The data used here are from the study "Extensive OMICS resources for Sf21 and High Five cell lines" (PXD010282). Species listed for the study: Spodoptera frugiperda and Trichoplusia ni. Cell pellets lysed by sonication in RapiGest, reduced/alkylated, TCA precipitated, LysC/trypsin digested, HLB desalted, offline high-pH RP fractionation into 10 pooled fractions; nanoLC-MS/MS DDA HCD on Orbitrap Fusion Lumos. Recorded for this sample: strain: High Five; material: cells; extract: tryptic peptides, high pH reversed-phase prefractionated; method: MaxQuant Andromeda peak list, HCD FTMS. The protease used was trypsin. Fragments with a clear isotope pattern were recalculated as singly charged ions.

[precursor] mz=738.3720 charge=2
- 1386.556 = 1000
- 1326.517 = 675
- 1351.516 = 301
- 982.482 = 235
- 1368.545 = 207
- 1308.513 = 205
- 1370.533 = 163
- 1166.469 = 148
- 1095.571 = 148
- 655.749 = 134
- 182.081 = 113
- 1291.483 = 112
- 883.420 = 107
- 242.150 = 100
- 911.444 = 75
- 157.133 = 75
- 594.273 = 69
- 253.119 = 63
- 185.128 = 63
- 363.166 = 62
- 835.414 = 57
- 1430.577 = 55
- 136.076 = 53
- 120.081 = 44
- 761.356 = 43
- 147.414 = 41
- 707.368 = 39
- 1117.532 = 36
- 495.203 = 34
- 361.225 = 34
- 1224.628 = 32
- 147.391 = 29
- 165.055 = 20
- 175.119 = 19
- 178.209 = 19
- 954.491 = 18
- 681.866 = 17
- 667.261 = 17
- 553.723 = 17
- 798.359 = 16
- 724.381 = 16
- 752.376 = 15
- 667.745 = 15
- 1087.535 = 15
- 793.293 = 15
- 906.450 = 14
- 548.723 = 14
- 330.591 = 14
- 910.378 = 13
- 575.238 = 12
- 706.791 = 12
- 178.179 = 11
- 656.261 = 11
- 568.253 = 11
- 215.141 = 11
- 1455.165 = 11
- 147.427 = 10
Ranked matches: {"ALGFPEHMVIQAY": "secure, 99%"}
Modifications: none | Monoisotopic mass: 1474.7279 Da | Precursor mass error: +1.1 ppm | Bonds covered: 9 of 12 | Observed mass: 1474.729 Da | Order taken from the database: A1-L2, P5-H7
Interpreted peaks:
- 1386.556 = 1000 (n/a)
- 1326.517 = 675 (n/a)
- 1351.516 = 301 (n/a)
- 982.482 = 235 (b9)
- 1368.545 = 207 (n/a)
- 1308.513 = 205 (n/a)
- 1370.533 = 163 (n/a)
- 1166.469 = 148 (n/a)
- 1095.571 = 148 (b10)
- 655.749 = 134 (n/a)
- 182.081 = 113 (y1)
- 1291.483 = 112 (n/a)
- 883.420 = 107 (b8)
- 242.150 = 100 (b3)
- 911.444 = 75 (n/a)
- 157.133 = 75 (a2)
- 594.273 = 69 (int PEHMV)
- 253.119 = 63 (y2)
- 185.128 = 63 (b2)
- 363.166 = 62 (y3-H2O)
- 835.414 = 57 (n/a)
- 1430.577 = 55 (n/a)
- 136.076 = 53 (imm(Y))
- 120.081 = 44 (imm(F))
- 761.356 = 43 (n/a)
- 147.414 = 41 (n/a)
- 707.368 = 39 (n/a)
- 1117.532 = 36 (n/a)
- 495.203 = 34 (int PEHM)
- 361.225 = 34 (n/a)
- 1224.628 = 32 (n/a)
- 147.391 = 29 (n/a)
- 165.055 = 20 (n/a)
- 175.119 = 19 (n/a)
- 178.209 = 19 (n/a)
- 954.491 = 18 (a9)
- 681.866 = 17 (n/a)
- 667.261 = 17 (n/a)
- 553.723 = 17 (n/a)
- 798.359 = 16 (n/a)
- 724.381 = 16 (y6)
- 752.376 = 15 (b7)
- 667.745 = 15 (n/a)
- 1087.535 = 15 (y9)
- 793.293 = 15 (n/a)
- 906.450 = 14 (n/a)
- 548.723 = 14 (n/a)
- 330.591 = 14 (n/a)
- 910.378 = 13 (n/a)
- 575.238 = 12 (n/a)
- 706.791 = 12 (n/a)
- 178.179 = 11 (n/a)
- 656.261 = 11 (n/a)
- 568.253 = 11 (n/a)
- 215.141 = 11 (n/a)
- 1455.165 = 11 (n/a)
- 147.427 = 10 (n/a)